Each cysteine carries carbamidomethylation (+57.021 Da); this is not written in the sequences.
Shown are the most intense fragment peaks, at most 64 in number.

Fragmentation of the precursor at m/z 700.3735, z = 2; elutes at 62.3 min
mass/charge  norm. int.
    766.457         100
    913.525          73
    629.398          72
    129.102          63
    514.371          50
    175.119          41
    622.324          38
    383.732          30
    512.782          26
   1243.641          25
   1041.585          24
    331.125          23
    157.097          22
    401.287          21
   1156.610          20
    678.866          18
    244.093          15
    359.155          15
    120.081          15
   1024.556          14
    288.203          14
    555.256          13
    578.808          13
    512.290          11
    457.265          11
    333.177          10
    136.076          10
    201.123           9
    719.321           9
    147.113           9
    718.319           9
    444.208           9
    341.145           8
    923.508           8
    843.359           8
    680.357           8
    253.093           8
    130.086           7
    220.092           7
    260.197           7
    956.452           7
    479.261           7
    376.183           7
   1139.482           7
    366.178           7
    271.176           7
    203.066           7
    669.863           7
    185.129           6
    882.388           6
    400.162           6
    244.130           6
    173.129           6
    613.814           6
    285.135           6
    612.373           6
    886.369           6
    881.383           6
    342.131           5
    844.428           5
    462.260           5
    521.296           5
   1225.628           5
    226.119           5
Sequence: [Carbamyl]-LSDQFHDILIR - 0.99
Formula: C62H98N18O19; Calculated mass: 1398.7256 Da; Error: +4.9 ppm; Cleavages seen: 10 of 10; Source protein: Programmed cell death protein 6 (PDCD6, O75340); Location: 126-136; Species: Homo sapiens; Neutral mass: 1398.732 Da; Order not shown by the fragments: none
Fragment ions:
175.119: y1
288.203: y2
401.287: y3
514.371: y4
629.398: y5
766.457: y6
383.732: y6++
913.525: y7
457.265: y7++
1041.585: y8
521.296: y8++
1156.610: y9
578.808: y9++
1243.641: y10
622.324: y10++
157.097: b1
244.130: b2
359.155: b3
886.369: b7
1225.628: b10
271.176: y2-NH3
612.373: y5-NH3
1024.556: y8-NH3
512.290: y8-H2O++
512.782: y8-NH3++
613.814: y10-NH3++
226.119: b2-H2O
341.145: b3-H2O
129.102: a1
203.066: SD internal
244.093: DQ internal
253.093: HD internal
285.135: FH internal
331.125: SDQ internal
366.178: HDI internal
400.162: FHD internal
479.261: HDIL internal
120.081: Imm-F

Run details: The sample comes from Homo sapiens. Recorded for this sample: clinical group: histologically normal; time: adult; material: natural killer cells; extract: basic reversed-phase peptide fractionation; method: basic reversed-phase fractionation, LTQ Orbitrap Elite; fraction: 17. For digestion, trypsin was used. Fragmentation was carried out by HCD.